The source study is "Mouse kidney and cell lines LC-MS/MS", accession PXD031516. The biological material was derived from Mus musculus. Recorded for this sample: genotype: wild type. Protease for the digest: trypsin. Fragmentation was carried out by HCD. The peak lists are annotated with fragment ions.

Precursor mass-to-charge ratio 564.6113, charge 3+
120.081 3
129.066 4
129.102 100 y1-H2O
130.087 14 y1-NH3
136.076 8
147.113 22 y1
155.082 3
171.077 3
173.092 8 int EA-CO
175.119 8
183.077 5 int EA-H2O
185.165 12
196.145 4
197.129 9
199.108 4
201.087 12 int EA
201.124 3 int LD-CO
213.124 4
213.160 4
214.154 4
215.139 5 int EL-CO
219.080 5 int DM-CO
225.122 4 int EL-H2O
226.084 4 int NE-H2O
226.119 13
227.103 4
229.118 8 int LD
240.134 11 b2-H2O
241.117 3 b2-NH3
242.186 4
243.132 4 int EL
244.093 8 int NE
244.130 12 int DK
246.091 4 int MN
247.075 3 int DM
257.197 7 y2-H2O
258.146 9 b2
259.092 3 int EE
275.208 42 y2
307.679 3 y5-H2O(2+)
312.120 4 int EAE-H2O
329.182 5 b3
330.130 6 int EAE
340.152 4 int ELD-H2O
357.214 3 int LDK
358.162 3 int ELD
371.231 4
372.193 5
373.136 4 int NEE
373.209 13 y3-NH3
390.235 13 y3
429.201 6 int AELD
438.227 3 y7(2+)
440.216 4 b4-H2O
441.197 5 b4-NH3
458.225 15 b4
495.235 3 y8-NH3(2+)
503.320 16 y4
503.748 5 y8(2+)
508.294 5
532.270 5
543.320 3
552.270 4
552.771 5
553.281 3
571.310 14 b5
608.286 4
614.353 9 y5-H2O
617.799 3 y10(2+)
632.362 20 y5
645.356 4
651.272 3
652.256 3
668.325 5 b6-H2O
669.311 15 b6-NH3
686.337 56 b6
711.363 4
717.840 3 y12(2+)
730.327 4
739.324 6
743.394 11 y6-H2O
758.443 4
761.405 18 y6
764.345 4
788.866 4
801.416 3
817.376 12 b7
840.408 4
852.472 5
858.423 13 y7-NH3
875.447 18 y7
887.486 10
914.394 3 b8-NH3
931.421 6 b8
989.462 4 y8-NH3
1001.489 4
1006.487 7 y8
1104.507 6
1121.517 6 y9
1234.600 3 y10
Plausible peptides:
* KEAELDMNEELDKK (0.99)
Formula: C70H118N18O28S
Monoisotopic mass: 1690.8084 Da
Bond coverage: 12 of 13
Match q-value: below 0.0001
Protein match: Platelet-activating factor acetylhydrolase IB subunit beta (Pafah1b1, P63005)
Species: Mus musculus